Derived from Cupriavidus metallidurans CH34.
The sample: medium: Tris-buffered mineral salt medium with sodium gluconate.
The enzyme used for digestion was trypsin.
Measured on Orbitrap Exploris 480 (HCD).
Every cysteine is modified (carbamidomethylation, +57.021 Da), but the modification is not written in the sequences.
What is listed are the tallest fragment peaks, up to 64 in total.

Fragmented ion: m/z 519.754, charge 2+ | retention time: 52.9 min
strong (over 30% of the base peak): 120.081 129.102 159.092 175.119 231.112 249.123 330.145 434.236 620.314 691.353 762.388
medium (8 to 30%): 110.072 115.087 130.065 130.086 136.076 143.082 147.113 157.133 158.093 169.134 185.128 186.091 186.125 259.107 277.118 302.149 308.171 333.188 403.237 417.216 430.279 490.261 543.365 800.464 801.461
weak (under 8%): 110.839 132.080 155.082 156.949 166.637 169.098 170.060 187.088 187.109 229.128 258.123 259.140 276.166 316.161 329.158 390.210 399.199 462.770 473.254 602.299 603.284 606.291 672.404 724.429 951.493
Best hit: EFAAWTGTR [99%]
Modifications: none
Monoisotopic mass: 1037.4930 Da
From protein: Aminotransferase (DegT/DnrJ/EryC1/StrS-family) (Rmet_2724, Q1LJS9)
Position in protein: 43-51
Taxon: Cupriavidus metallidurans
Observed mass: 1037.493 Da
Ion assignments: internal AA-CO (115.087), imm(F) (120.081), internal AA (143.082), y1-NH3 (158.093), imm(W) (159.092), y1 (175.119), a2 (249.123), internal AW (258.123), b2-H2O (259.107), y2-NH3 (259.140), y2 (276.166), b2 (277.118), y5-NH3²⁺ (302.149), y3-NH3 (316.161), b3-H2O (330.145), y3 (333.188), y4 (434.236), y5-H2O (602.299), y5-NH3 (603.284), y5 (620.314), y6 (691.353), y7 (762.388)